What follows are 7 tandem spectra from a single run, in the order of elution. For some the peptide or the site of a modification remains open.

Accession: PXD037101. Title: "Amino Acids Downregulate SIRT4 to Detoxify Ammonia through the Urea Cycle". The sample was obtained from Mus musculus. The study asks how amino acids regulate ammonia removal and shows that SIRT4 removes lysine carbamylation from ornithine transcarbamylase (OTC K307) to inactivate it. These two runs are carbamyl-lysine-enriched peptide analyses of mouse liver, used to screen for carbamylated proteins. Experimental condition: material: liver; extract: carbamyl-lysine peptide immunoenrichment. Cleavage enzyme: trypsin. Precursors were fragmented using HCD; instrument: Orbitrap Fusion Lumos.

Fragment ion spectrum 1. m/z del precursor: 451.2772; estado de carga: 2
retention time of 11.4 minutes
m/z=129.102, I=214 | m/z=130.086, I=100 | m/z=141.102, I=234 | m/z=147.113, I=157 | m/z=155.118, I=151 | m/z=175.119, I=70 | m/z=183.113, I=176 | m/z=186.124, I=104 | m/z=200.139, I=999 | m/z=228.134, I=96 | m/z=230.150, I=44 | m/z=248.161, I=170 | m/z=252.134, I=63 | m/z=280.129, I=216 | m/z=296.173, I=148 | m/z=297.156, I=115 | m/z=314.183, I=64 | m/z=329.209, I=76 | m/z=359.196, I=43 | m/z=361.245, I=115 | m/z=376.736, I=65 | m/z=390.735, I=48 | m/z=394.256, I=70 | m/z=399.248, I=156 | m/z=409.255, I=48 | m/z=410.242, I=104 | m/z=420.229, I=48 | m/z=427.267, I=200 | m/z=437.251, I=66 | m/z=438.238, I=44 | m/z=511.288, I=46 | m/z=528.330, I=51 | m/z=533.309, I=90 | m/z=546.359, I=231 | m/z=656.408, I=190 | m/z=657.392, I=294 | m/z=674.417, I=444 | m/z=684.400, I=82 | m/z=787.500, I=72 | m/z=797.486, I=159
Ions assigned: {"y1-H2O": 129.102, "y1-NH3": 130.086, "y1": 147.113, "a2": 200.139, "b2": 228.134, "y2-H2O": 230.150, "y2": 248.161, "QK(+57.02) internal": 314.183, "y3": 361.245, "y6++": 394.256, "IQK(+57.02) internal": 427.267, "y4": 546.359, "y5-H2O": 656.408, "y5-NH3": 657.392, "y5": 674.417, "y6": 787.500}
What it could be:
* NIQK(+57.02)ITK	highly likely, 90%
Calculated monoisotopic mass: 900.5393 Da
Share of listed intensity explained: 59%
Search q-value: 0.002
Measured neutral mass: 900.540 Da
Order not fixed by the main ion series: none

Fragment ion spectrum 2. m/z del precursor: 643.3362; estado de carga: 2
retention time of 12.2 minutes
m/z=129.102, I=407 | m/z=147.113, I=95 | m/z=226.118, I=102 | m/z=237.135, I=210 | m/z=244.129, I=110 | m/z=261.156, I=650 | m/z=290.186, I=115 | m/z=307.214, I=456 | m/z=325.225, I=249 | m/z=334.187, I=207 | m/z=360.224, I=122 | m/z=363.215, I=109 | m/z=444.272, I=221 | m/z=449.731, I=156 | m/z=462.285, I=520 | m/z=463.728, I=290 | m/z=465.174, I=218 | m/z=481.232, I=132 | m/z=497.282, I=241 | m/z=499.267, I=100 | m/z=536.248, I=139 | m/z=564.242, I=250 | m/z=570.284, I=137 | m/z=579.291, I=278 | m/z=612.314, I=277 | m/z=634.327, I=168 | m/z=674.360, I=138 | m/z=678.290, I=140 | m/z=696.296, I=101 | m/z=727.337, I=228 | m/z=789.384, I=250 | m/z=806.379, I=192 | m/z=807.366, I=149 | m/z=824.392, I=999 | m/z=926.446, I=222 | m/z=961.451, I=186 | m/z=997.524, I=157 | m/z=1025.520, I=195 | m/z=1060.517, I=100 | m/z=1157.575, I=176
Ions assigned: {"y1-H2O": 129.102, "y1": 147.113, "VH internal": 237.135, "y2-NH3": 244.129, "y2": 261.156, "b3-H2O": 307.214, "b3": 325.225, "PVH internal": 334.187, "y3": 360.224, "b4-H2O": 444.272, "b4": 462.285, "b8++": 463.728, "HPN(+0.98)D internal": 465.174, "y8++": 481.232, "y4": 497.282, "PN(+0.98)DHV internal": 564.242, "b10++": 570.284, "y10++": 579.291, "y5": 612.314, "precursor-H2O++": 634.327, "b6": 674.360, "y6": 727.337, "b7": 789.384, "y7-H2O": 806.379, "y7-NH3": 807.366, "y7": 824.392, "b8": 926.446, "y8": 961.451, "a9": 997.524, "b9": 1025.520, "y9": 1060.517, "y10": 1157.575}
What it could be:
* KPVHPN(+0.98)DHVNK	almost certain, 99%
Calculated monoisotopic mass: 1284.6575 Da
Share of listed intensity explained: 90%
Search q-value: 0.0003
Measured neutral mass: 1284.658 Da
Order not fixed by the main ion series: none

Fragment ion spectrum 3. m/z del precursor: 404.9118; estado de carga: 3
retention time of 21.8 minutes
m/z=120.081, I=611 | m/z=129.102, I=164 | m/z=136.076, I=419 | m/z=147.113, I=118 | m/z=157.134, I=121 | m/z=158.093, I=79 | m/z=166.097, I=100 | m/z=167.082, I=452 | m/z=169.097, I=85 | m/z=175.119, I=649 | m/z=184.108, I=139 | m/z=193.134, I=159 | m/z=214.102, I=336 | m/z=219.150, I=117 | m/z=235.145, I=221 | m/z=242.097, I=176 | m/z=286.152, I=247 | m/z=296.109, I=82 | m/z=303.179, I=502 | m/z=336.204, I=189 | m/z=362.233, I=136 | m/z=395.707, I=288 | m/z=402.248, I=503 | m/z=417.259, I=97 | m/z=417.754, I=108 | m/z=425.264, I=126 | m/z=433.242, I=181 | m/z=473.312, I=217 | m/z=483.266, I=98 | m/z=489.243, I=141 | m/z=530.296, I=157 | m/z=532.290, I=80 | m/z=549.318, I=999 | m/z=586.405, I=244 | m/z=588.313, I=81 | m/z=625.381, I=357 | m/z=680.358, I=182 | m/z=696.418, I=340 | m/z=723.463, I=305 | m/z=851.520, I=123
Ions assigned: {"immonium Y": 136.076, "y1-NH3": 158.093, "y1": 175.119, "a2": 235.145, "y5++": 362.233, "y6-NH3++": 417.754, "y3": 473.312, "y4": 586.405, "y5": 723.463, "y6": 851.520}
What it could be:
* VYVQHLLK(+57.02)R	more likely than not, 70%
Measured neutral mass: 1211.714 Da

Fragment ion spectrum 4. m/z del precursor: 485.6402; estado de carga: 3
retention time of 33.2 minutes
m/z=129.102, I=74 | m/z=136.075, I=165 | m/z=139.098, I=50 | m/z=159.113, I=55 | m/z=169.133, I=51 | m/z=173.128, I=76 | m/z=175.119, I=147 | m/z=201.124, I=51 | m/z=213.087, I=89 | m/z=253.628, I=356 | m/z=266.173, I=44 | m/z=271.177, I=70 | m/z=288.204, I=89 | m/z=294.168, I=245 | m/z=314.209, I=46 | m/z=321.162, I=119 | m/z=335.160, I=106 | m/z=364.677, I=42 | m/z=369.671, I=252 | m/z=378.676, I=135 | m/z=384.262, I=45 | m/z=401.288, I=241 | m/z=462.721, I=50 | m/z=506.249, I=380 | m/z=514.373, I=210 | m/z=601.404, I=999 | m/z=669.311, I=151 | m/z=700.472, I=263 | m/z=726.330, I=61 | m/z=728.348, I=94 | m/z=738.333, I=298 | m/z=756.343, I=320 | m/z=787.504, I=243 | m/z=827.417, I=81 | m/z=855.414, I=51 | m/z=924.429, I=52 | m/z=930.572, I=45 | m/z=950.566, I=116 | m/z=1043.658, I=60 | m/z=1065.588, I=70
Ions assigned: {"y1": 175.119, "y2-NH3": 271.177, "y2": 288.204, "y8": 930.572, "y9": 1043.658}
What it could be:
* SKPVLGSIIK(+57.02)SLR	less likely, 35%
Measured neutral mass: 1453.899 Da

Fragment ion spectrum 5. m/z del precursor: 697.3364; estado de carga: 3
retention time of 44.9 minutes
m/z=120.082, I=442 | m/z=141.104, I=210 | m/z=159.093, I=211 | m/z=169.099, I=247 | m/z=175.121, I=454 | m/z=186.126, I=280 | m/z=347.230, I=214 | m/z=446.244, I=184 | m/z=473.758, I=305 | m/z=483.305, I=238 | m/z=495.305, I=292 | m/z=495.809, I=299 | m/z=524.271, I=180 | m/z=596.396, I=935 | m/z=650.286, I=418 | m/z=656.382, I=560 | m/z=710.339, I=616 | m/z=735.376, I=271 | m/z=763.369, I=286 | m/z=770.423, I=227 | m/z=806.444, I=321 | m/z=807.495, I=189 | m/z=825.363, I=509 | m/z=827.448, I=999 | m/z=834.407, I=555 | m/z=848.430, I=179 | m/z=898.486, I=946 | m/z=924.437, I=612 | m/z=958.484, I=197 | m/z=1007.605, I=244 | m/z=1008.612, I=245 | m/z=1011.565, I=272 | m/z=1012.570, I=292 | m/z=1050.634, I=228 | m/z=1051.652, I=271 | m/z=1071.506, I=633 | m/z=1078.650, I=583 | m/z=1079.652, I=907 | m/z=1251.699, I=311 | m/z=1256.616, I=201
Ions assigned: {"immonium F": 120.082, "immonium W": 159.093, "y1": 175.121, "y3": 524.271, "b5": 650.286, "y5": 710.339, "a6": 735.376, "b6": 763.369, "y6": 825.363, "b7": 834.407, "y7": 924.437, "y8": 1071.506, "y9": 1256.616}
What it could be:
* RGEFC(+57.02)IAK(+57.02)FVDGEWYR	highly likely, 90%
Calculated monoisotopic mass: 2088.9840 Da
Share of listed intensity explained: 35%
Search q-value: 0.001
Measured neutral mass: 2088.987 Da
Order not fixed by the main ion series: R1-C5, G12-E13, W14-Y15

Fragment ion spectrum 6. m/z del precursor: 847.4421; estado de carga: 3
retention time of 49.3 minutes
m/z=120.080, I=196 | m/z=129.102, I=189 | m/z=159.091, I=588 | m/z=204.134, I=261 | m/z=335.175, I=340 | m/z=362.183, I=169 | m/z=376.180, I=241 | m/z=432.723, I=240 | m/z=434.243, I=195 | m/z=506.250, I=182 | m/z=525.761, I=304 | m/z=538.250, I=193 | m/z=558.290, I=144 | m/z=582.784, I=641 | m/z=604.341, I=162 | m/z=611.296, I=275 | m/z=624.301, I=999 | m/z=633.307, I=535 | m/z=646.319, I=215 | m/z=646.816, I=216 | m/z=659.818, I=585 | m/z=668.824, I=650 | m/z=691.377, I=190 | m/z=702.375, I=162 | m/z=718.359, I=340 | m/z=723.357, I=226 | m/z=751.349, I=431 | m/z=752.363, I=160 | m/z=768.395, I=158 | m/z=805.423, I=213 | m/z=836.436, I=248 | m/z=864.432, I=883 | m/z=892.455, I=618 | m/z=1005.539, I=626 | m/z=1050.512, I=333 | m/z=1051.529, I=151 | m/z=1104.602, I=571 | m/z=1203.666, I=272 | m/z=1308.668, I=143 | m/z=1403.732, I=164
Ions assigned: {"y1-H2O": 129.102, "immonium W": 159.091, "y2": 204.134, "y3": 335.175, "b7++": 376.180, "b8++": 432.723, "y4": 434.243, "b9++": 525.761, "b10++": 582.784, "y6": 604.341, "b11-H2O++": 624.301, "b11++": 633.307, "b12-H2O++": 659.818, "b12++": 668.824, "y7": 691.377, "b13++": 718.359, "a7": 723.357, "b7": 751.349, "y8": 805.423, "a8": 836.436, "b8": 864.432, "y9": 892.455, "y10": 1005.539, "b9": 1050.512, "y11": 1104.602, "y12": 1203.666}
What it could be:
* DREHGGVLWNTAVVISNSGLVMGK via the M+1 peak	almost certain, 99%
Calculated monoisotopic mass: 2538.3013 Da
Share of listed intensity explained: 81%
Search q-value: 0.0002
Measured neutral mass: 2539.304 Da (M+1 peak)
Order not fixed by the main ion series: D1-V7, G19-L20, G23-K24

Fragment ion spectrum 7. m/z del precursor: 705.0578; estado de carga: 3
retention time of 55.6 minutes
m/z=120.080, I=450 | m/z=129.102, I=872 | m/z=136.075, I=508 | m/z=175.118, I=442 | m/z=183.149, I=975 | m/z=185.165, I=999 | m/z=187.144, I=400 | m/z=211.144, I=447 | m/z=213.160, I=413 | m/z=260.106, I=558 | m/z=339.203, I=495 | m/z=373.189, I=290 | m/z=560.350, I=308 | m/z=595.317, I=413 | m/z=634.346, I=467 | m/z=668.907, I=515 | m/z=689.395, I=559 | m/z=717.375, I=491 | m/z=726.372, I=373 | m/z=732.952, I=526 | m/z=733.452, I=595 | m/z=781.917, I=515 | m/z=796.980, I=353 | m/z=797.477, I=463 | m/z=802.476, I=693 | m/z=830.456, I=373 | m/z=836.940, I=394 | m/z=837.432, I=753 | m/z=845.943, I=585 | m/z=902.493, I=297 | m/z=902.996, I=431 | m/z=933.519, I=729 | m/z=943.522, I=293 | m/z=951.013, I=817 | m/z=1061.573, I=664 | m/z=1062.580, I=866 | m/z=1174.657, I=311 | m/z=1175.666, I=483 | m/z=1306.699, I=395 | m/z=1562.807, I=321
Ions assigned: none
What it could be: not identified
Measured neutral mass: 2112.152 Da